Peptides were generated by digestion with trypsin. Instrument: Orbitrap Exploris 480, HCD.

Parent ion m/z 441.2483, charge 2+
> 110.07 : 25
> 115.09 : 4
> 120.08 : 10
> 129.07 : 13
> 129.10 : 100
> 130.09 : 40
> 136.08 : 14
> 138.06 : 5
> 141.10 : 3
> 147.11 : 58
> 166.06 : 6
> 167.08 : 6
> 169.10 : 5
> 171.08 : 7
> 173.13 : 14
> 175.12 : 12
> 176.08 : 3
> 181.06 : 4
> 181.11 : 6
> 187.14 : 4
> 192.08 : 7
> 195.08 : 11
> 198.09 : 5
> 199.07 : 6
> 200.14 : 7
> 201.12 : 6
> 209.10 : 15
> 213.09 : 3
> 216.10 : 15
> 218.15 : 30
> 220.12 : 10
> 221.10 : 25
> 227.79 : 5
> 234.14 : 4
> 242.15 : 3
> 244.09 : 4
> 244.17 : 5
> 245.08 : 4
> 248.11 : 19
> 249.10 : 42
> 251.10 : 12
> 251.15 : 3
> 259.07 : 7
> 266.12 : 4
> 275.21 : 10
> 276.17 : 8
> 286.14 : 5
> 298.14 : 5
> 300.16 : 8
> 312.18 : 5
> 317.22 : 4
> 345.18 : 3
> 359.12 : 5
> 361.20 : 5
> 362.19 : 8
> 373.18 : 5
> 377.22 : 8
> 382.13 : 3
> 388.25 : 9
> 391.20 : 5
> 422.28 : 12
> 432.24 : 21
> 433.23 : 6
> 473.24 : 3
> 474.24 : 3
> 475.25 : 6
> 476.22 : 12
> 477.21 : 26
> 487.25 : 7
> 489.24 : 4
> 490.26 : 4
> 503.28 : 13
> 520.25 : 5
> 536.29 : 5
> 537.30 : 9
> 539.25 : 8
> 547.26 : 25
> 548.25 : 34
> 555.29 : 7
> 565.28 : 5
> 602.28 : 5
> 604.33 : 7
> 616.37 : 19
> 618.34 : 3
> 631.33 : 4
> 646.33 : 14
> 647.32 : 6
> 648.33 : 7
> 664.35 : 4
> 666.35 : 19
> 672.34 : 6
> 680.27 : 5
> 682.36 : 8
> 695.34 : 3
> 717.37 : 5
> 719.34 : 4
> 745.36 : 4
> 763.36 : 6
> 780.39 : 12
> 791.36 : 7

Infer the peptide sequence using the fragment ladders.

The 2+ precursor at m/z 441.2483 corresponds to a neutral mass of 880.482 Da.

Reading from the C-terminal end, the y series starts at water plus a proton (19.018):
y1 147.11: +128.09 = K
y2 218.15: +71.04 = A
y3 317.22: +99.07 = V
y4 388.25: +71.03 = A
y5 503.28: +115.03 = D
y6 616.37: +113.09 = L/I
Remainder from the last y ion to MH+: 265.12 = a gap, perhaps H + Q

From the N-terminus, the b series, with one proton (1.007) as its origin:
b2 266.12: +265.11 = a gap, perhaps H + Q
b 565.28: +299.16 = a gap, perhaps L/I + W
b 664.35: +99.07 = V
Delta (MH+ - H2O - last b): 199.13 = a gap, perhaps A + K

Putting the steps together: [265.11]LDAVAK. This is not a full sequence. Read L as L or I.

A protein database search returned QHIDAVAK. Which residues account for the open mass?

QH accounts for the 265.11 gap (calc. 265.117).
The peptide's calculated mass is 880.477 Da.

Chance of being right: 90%
Peak identities: 147.11 = y1; 218.15 = y2; 317.22 = y3; 388.25 = y4; 503.28 = y5; 616.37 = y6; 377.22 = y7^2; 266.12 = b2; 565.28 = b5; 664.35 = b6; 129.10 = y1-H2O; 130.09 = y1-NH3; 200.14 = y2-H2O; 201.12 = y2-NH3; 248.11 = b2-H2O; 249.10 = b2-NH3; 361.20 = b3-H2O; 476.22 = b4-H2O; 477.21 = b4-NH3; 547.26 = b5-H2O; 548.25 = b5-NH3; 646.33 = b6-H2O; 647.32 = b6-NH3; 717.37 = b7-H2O; 432.24 = prec-H2O^2; 242.15 = internal AVA; 251.15 = internal HI; 286.14 = internal DAV; 300.16 = internal IDA; 110.07 = imm(H)